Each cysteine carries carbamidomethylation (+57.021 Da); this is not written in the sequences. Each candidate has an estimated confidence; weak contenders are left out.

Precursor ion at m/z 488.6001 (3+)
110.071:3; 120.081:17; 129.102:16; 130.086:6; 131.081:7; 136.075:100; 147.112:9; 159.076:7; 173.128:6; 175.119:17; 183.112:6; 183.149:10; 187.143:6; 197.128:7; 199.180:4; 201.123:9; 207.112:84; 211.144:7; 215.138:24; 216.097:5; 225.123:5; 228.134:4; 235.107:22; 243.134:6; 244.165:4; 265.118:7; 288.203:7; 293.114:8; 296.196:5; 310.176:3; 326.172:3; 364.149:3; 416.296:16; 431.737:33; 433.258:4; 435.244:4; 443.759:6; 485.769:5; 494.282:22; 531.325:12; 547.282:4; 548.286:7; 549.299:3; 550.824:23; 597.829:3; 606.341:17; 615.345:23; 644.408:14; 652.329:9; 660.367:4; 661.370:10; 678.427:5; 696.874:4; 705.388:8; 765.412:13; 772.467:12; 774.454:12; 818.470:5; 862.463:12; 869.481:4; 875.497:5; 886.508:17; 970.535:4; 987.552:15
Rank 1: AYELTNQLDKIR [very strong, 99%]
Modifications: none
Elemental formula: C64H106N18O21
Theoretical neutral mass: 1462.7780 Da
Precursor mass error: +0.3 ppm
Share of listed intensity explained: 65%
Cleavages seen: 11 of 11
Source protein: PCI domain-containing protein (100114055, A0A7M7G7B9)
Position in protein: 180-191
Taxon: Nasonia vitripennis
Precursor neutral mass: 1462.778 Da
Stretches of unproven order: none
Assignments:
  175.119 y1 +R
  288.203 y2 +I
  416.296 y3 +K
  531.325 y4 +D
  644.408 y5 +L
  772.467 y6 +Q
  886.508 y7 +N
  443.759 y7^2
  987.552 y8 +T
  494.282 y8^2
  550.824 y9^2 +L
  615.345 y10^2 +E
  696.874 y11^2 +Y
  235.107 b2 +AY
  364.149 b3 +E
  869.481 y7-NH3
  435.244 y7-NH3^2
  970.535 y8-NH3
  485.769 y8-NH3^2
  606.341 y10-H2O^2
  207.112 a2
  187.143 internal LT-CO
  197.128 internal LT-H2O
  215.138 internal LT
  216.097 internal TN
  225.123 internal EL-H2O
  243.134 internal EL
  265.118 internal YE-CO
  293.114 internal YE
  136.075 Y immonium

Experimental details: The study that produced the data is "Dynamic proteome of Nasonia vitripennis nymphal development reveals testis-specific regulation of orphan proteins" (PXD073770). The sample was prepared from Nasonia vitripennis. Proteins were proteolysed with trypsin. Data acquired on Q Exactive HF.